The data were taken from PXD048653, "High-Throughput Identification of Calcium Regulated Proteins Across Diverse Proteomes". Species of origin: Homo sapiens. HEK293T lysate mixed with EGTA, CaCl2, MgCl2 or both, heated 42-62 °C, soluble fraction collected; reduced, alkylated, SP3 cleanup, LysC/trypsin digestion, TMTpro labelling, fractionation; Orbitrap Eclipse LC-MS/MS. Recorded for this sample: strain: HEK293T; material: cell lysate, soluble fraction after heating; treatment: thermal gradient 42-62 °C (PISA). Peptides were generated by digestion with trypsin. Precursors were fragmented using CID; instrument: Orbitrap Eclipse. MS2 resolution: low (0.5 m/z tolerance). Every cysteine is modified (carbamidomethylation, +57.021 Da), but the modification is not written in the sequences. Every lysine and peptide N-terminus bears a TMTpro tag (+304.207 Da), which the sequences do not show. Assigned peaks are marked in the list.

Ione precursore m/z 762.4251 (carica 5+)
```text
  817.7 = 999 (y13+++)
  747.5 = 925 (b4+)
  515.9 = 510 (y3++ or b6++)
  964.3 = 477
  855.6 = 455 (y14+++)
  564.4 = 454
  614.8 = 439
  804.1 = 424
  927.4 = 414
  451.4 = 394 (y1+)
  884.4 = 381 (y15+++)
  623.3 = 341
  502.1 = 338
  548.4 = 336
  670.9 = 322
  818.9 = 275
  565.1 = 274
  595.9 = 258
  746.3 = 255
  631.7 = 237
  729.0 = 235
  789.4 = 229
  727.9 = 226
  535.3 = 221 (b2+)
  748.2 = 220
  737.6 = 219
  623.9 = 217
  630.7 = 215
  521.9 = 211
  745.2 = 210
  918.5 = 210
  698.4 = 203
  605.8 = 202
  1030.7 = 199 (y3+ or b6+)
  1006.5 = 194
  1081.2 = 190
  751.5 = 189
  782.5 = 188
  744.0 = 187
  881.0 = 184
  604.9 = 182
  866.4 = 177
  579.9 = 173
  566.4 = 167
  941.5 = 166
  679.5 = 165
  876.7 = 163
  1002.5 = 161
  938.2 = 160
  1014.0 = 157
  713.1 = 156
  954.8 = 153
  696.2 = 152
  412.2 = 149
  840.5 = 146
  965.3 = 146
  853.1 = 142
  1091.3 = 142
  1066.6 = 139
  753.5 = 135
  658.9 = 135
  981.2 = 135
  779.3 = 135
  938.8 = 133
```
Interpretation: ETPDPWQSLDPFDSLESKPFKK
Est. probability: 99%
Modified residues: only the fixed ones | Molecular formula: C151[13C]28H275N31[15N]8O50 | Theoretical neutral mass: 3807.0877 Da | Precursor mass error: +0.4 ppm | Share of listed intensity explained: 25% | Bonds covered: 6 of 21 | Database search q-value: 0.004 | Protein: Condensin-2 complex subunit H2 (NCAPH2, Q6IBW4) | Protein positions: 312-333 | Species: Homo sapiens | Residues whose order the peaks leave open: E1-T2, P3-D4, P5-Q7, D10-K21